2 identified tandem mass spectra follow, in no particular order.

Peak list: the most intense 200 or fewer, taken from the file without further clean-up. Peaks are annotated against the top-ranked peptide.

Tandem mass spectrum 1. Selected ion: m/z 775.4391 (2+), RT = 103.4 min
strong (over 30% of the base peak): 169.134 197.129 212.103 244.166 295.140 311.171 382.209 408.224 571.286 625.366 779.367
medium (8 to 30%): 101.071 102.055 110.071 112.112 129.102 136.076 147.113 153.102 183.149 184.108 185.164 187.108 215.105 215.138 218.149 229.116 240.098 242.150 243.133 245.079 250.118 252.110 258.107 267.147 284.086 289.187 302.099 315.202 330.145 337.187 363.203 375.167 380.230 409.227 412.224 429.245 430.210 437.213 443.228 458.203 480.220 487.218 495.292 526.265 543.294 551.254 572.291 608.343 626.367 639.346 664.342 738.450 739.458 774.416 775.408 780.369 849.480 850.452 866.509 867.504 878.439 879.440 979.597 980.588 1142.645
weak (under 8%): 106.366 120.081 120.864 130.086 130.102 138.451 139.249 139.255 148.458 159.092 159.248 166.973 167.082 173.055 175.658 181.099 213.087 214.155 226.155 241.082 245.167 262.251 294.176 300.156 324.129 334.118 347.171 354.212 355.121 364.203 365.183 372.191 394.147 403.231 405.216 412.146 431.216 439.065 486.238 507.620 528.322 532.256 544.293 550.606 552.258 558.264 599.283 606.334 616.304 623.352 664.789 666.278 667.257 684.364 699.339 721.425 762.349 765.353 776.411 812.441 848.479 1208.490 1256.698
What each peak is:
y1 +K 147.113
y2 +P 244.166
y3 +A 315.202
y4 +N 429.245
y6 +PV 625.366
y7 +L 738.450
y8 +Q 866.509
y9 +L 979.597
y10 +Y 1142.645
y11 +N 1256.698
b2 +[Delta:H(2)C(2)]-LG 197.129
b4 +PN 408.224
b5 +Y 571.286
b6 +L 684.364
y1-H2O 129.102
y1-NH3 130.086
y2-H2O 226.155
y4-NH3 412.224
y6-NH3 608.343
y7-NH3 721.425
y8-NH3 849.480
a1 112.112
a2 169.134
a4 380.230
a5 543.294
internal PVN 311.171
internal PNY 375.167
internal PVNA 382.209
internal PNYLQ 616.304
immonium Q 101.071
immonium Y 136.076
y2 isotope 245.167
b4 isotope 409.227
a5 isotope 544.293
b5 isotope 572.291
y6 isotope 626.367
y7 isotope 739.458
Peptide matches:
1) [Delta:H(2)C(2)]-LGPNYLQLPVNAPK | probable, 90%
Modifications: an acetaldehyde adduct on the N-terminus; Mass error: -1.8 ppm; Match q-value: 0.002; Measured neutral mass: 1548.864 Da

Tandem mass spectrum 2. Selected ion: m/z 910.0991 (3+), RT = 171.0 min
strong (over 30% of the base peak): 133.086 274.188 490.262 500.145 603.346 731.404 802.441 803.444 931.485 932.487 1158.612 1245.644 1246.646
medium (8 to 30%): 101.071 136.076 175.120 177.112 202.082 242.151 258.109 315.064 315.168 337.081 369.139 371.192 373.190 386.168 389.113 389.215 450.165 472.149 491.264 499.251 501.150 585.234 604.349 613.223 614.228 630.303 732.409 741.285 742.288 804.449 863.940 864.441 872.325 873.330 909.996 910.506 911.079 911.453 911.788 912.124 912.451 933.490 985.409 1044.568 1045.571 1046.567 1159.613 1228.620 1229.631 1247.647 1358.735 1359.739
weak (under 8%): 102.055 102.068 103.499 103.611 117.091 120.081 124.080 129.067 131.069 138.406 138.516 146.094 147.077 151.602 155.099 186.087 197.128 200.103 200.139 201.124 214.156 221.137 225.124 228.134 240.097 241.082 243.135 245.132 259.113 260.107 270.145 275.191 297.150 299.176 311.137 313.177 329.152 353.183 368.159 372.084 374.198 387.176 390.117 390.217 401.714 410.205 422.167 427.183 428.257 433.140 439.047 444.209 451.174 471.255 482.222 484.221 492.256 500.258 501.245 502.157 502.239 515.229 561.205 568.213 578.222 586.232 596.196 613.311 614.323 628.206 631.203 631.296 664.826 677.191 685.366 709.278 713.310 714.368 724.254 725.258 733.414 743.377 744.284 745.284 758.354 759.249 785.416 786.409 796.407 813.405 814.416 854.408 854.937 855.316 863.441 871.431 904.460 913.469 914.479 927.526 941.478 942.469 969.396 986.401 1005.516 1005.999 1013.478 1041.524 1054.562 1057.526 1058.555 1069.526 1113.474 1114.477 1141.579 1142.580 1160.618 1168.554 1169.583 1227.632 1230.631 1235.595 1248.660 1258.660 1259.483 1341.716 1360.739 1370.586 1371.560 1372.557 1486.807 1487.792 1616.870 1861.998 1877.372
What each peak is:
y1 +R 175.120
y2 +V 274.188
y3 +D 389.215
y4 +T 490.262
y5 +I 603.346
y6 +Q 731.404
y7 +A 802.441
y8 +E 931.485
y9 +L 1044.568
y10 +N 1158.612
y11 +S 1245.644
y12 +I 1358.735
y13 +Q 1486.807
y18 2+ 1058.555
y20 3+ +QL 786.409
b2 +YC[Trioxidation] 315.064
b3 +G 372.084
b4 +Q 500.145
b5 +L 613.223
b6 +Q 741.285
b7 +M 872.325
b8 +I 985.409
b9 +Q 1113.474
b11 +EQ 1370.586
y6-NH3 714.368
y7-NH3 785.416
y8-H2O 913.469
y10-NH3 1141.579
y11-H2O 1227.632
y11-NH3 1228.620
y11-H2O 2+ 614.323
y12-NH3 1341.716
y15-H2O 2+ 863.441
y15-NH3 2+ 863.940
b5-NH3 596.196
b6-NH3 724.254
a4 472.149
a5 585.234
internal GQ 186.087
internal AQ 200.103
internal NL-CO 200.139
internal IS 201.124
internal SN 202.082
internal QL-CO 214.156
internal LE-H2O 225.124
internal NL 228.134
internal QE-H2O 240.097
internal QL 242.151
internal LE 243.135
internal MI 245.132
internal QE 258.109
internal QM 260.107
internal ISN 315.168
internal C[Trioxidation]GQ 337.081
internal IQE-H2O 353.183
internal QEQ-H2O 368.159
internal IQE 371.192
internal LQM 373.190
internal QEQ 386.168
internal SNLE 444.209
internal C[Trioxidation]GQL 450.165
internal IQEQ 499.251
internal QLQM 501.245
immonium Q 101.071
immonium E 102.055
immonium Y 136.076
internal QE isotope 259.113
y2 isotope 275.191
y3 isotope 390.217
y4 isotope 491.264
internal IQEQ isotope 500.258
b4 isotope 501.150
b4 2nd isotope 502.157
a5 isotope 586.232
y5 isotope 604.349
b5 isotope 614.228
b6-NH3 isotope 725.258
y6 isotope 732.409
y6 2nd isotope 733.414
b6 isotope 742.288
y7 isotope 803.444
y7 2nd isotope 804.449
y15-NH3 2+ isotope 864.441
b7 isotope 873.330
y8-H2O isotope 914.479
y8 isotope 932.487
y8 2nd isotope 933.490
y9 isotope 1045.571
y9 2nd isotope 1046.567
b9 isotope 1114.477
y10-NH3 isotope 1142.580
y10 isotope 1159.613
y10 2nd isotope 1160.618
y11-NH3 isotope 1229.631
y11-NH3 2nd isotope 1230.631
y11 isotope 1246.646
y11 2nd isotope 1247.647
y11 3rd isotope 1248.660
y12 isotope 1359.739
y12 2nd isotope 1360.739
Peptide matches:
1) YC[Trioxidation]GQLQMIQEQISNLEAQITDVR | probable, 90%
Modifications: trioxidation on C2; Mass error: -3.3 ppm; Measured neutral mass: 2727.275 Da

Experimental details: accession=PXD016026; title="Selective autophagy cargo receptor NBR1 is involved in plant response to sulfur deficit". Sample source (organism): Arabidopsis thaliana. Tandem affinity purification from shoots or roots; acetone precipitation, TCEP reduction, MMTS blocking, trypsin digestion; nanoAcquity UPLC, 180 min gradient, LTQ Orbitrap Velos, data-dependent MS2, m/z 300-2000. Sample details: treatment: sulfur sufficient. Digestion protease: trypsin. The instrument in this experiment was LTQ Orbitrap Velos; ions were fragmented by HCD.